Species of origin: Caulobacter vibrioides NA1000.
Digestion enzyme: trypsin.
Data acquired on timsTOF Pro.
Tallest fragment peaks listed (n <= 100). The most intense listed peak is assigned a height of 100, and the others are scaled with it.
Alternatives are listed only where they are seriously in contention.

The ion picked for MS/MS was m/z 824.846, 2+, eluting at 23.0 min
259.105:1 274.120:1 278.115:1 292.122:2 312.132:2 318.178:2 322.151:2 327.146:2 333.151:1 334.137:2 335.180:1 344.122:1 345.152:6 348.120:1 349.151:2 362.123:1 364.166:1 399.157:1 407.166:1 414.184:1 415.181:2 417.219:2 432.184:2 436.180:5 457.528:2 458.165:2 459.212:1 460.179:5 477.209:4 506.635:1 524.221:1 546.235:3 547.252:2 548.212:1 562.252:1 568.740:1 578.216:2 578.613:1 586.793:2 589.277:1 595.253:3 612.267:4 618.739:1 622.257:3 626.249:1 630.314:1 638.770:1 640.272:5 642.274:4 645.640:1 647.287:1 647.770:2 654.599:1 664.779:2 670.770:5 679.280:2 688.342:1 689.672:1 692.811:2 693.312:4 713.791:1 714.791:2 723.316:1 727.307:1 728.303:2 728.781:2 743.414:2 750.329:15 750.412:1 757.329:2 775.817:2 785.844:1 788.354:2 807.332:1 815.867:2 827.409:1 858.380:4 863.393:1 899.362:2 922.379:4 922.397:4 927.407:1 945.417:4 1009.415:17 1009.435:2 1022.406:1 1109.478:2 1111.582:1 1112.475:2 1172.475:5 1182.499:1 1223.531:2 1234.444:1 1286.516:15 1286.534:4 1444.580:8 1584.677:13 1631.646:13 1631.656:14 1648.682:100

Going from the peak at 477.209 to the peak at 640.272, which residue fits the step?
The gap equals 163.063 and corresponds to tyrosine (Y), which has a residue mass of 163.063.

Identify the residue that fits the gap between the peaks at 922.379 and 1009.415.
Gap of 87.036 observed, consistent with residue mass 87.032 for serine (S).

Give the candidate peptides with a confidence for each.
GFSANYSGDGFSHM[+15.9949]R (confidence 99%)

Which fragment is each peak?
322.151 y2, 459.212 y3, 546.235 y4, 693.312 y5, 750.329 y6, 922.379 y8, 1009.415 y9, 1172.475 y10, 1286.516 y11, 679.280 y12++, 1444.580 y13, 477.209 b5, 640.272 b6, 727.307 b7, 899.362 b9, 858.380 y8-CH4SO, 945.417 y9-CH4SO, 670.770 y12-NH3++, 713.791 y13-H2O++, 274.120 b3-H2O, 345.152 b4-H2O, 460.179 b5-NH3, 622.257 b6-H2O, 728.781 b14-H2O++, 1648.682 parent, 349.151 internal-ANY, 436.180 internal-SANY

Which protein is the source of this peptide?
Ubiquinol oxidase subunit 2 (qoxA, A0A0H3C994), residues 217 to 231.

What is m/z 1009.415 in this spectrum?
That's y9 at m/z 1009.415, in other words the last 9 residues (SGDGFSHMR), charge 1+.

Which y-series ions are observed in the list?
y2, y3, y4, y5, y6, y8, y9, y10, y11, y12 and y13.